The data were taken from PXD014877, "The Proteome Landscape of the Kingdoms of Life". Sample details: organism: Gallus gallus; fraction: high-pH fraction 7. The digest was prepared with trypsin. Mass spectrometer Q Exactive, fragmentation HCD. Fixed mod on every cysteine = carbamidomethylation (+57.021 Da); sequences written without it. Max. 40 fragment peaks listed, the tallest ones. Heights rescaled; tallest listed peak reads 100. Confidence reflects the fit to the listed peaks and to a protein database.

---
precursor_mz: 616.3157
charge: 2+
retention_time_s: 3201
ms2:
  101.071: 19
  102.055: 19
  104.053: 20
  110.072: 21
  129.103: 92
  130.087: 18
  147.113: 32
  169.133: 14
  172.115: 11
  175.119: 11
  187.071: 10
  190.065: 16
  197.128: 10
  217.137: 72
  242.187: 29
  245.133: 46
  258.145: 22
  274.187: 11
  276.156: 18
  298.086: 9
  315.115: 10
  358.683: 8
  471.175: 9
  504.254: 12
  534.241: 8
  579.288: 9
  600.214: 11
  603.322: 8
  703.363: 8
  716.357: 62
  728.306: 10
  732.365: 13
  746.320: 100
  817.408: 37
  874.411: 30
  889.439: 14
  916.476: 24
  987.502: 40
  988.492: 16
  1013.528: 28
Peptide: MILKPDEEEK
ID confidence: almost certain, 99%
Elemental formula: C53H90N12O19S
Error: +0.2 ppm
Explained intensity: 60%
Protein match: L-lactate dehydrogenase A chain (LDHA, P00340)
Protein positions: 306-315
Protein's organism: Gallus gallus
Precursor neutral mass: 1230.617 Da
Residues the ladder does not order: M1-I2, P5-D6
Annotation: 102.055 is imm(E), 104.053 is imm(M), 129.103 is y(1)-H2O+, 130.087 is y(1)-NH3+, 147.113 is y(1)+, 217.137 is a(2)+, 242.187 is int(LK), 245.133 is b(2)+, 258.145 is y(2)-H2O+, 276.156 is y(2)+, 471.175 is int(PDEE), 534.241 is y(4)+, 600.214 is int(PDEEE), 728.306 is y(6)-H2O+, 746.320 is y(6)+, 874.411 is y(7)+, 987.502 is y(8)+